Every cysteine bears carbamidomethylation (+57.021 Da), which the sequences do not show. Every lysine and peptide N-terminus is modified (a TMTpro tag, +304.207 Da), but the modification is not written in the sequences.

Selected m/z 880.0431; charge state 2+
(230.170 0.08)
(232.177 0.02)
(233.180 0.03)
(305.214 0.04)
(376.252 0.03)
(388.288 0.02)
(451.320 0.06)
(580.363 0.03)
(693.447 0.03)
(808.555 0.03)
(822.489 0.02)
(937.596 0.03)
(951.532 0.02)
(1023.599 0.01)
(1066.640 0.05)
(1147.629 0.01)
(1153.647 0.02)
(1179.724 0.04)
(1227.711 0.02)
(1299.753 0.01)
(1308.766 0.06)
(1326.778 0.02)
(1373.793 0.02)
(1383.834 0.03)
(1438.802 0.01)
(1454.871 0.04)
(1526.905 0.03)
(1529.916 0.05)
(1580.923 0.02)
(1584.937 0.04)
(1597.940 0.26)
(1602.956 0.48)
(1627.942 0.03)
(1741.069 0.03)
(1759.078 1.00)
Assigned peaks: 451.320 = y1 +K | 580.363 = y2 +E | 693.447 = y3 +L | 822.489 = y4 +E | 951.532 = y5 +E | 1383.834 = y6 +K | 376.252 = b1 +A | 808.555 = b2 +K | 937.596 = b3 +E | 1066.640 = b4 +E | 1179.724 = b5 +L | 1308.766 = b6 +E | 1759.078 = precursor | 305.214 = cleaved tag
Leading candidate: AKEELEK
P(correct): 0.90
Other possibilities: AKEEIEK (0.10)
Mass alone cannot separate the I and L versions.
Elemental formula: C60[13C]21H138N12[15N]6O23 | Precursor mass error: +0.4 ppm | Share of listed intensity explained: 54% | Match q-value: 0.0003 | Observed mass: 1758.072 Da | Residues the ladder does not order: none

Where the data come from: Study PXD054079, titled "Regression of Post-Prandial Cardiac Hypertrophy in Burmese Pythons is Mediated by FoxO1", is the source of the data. Derived from Python bivittatus. Conditions of this sample: material: heart ventricle tissue; mixed: pooled feeding timepoints (TMT multiplex). Cleaved with trypsin. Data acquired on Q Exactive HF-X. Multiply charged fragments may be listed at their singly charged m/z, since the data were charge-deconvoluted.